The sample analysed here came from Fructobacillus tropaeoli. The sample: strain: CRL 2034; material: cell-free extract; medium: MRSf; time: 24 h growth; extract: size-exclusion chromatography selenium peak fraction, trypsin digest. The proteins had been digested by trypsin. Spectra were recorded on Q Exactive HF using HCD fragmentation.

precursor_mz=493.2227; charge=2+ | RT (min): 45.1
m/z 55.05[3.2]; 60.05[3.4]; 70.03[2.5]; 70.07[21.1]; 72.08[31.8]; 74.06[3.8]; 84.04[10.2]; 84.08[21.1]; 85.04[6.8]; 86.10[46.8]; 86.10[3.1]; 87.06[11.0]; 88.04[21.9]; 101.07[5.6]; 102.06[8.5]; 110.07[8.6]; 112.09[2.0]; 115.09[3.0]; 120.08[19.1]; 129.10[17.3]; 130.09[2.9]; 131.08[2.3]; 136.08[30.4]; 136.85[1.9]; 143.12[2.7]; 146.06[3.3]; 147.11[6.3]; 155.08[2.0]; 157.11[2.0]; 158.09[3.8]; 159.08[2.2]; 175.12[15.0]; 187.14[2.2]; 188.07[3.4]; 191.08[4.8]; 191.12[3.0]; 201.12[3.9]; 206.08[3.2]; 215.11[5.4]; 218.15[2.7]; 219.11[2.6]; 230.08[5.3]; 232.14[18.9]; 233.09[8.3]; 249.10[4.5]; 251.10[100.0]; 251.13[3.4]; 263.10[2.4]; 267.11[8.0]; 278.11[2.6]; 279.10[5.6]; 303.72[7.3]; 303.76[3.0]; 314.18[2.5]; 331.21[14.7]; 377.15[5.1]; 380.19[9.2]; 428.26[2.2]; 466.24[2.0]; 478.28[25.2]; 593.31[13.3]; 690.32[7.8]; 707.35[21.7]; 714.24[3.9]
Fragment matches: y1 +R (175.12) | y2 +G (232.14) | y3 +V (331.21) | y4 +F (478.28) | y5 +D (593.31) | y6 +N (707.35) | b2 +DY (279.10) | y1-H2O (157.11) | y1-NH3 (158.09) | y2-NH3 (215.11) | y3-NH3 (314.18) | y6-NH3 (690.32) | a1 (88.04) | a2 (251.10) | int. ND (230.08) | int. DF (263.10) | int. YN (278.11) | int. NDF (377.15) | immonium V (72.08) | immonium N (87.06) | immonium R-NH3 (112.09) | immonium F (120.08) | immonium Y (136.08)
Peptide: DYNDFVGR [99%]
PTMs: none
Formula: C43H60N12O15
Precursor error: +0.7 ppm
Share of listed intensity explained: 58%
Bonds covered: 6 of 7
Source protein: Large ribosomal subunit assembly factor BipA (bipA, A0A3F3H0F6)
Precursor neutral mass: 984.431 Da